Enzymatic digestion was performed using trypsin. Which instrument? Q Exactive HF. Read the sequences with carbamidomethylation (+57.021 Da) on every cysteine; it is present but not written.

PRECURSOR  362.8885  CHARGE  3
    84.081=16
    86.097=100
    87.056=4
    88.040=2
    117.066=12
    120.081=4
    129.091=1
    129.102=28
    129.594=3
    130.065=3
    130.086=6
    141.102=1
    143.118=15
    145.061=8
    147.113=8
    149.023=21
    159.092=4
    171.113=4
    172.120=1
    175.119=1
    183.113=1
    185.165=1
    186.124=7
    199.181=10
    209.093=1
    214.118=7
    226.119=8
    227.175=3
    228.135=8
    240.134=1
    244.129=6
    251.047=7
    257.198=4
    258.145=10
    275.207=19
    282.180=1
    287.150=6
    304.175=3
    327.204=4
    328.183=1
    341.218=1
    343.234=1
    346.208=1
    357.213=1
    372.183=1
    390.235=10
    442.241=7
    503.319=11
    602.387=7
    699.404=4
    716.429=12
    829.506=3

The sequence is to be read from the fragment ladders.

Precursor at m/z 362.8885 and 3+, hence neutral mass 1085.644 Da.

y-ion series, C-terminus onward, starting at 19.018 (water plus a proton):
y1 147.113: +128.095 = K
y2 275.207: +128.094 = K
y3 390.235: +115.028 = D
y4 503.319: +113.084 = L/I
y5 602.387: +99.068 = V
y6 716.429: +114.042 = N
y7 829.506: +113.077 = L/I
MH+ exceeds the last y ion by 257.14, corresponding to a gap that may be E + K, or R + T (this step gives no order)

Beginning at a proton (1.007), read the b ions from the N-terminus:
b2 145.061: +144.054 = a gap that may be G + S (this step gives no order)
b3 258.145: +113.084 = L/I

That gives [144.054]LLNVLDKK; these steps do not settle the rest. L is written for L/I.

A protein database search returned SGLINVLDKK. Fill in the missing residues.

Gap 144.054 -> SG (144.053)
The peptide's calculated mass is 1085.644 Da.

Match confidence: 0.99
Peak annotations:
y1+	147.113
y2+	275.207
y3+	390.235
y4+	503.319
y5+	602.387
y6+	716.429
y7+	829.506
b2+	145.061
b3+	258.145
y1-H2O+	129.102
y1-NH3+	130.086
y2-H2O+	257.198
y2-NH3++	129.594
y6-NH3+	699.404
b3-H2O+	240.134
a2+	117.066
p-NH3+++	357.213
int. GL-CO	143.118
int. GL	171.113
int. NV-CO	186.124
int. LI-CO	199.181
int. NV	214.118
int. LI	227.175
int. IN	228.135
int. DK	244.129
int. INV	327.204
int. LIN	341.218
imm K-NH3	84.081
imm L/I	86.097
imm N	87.056
imm D	88.040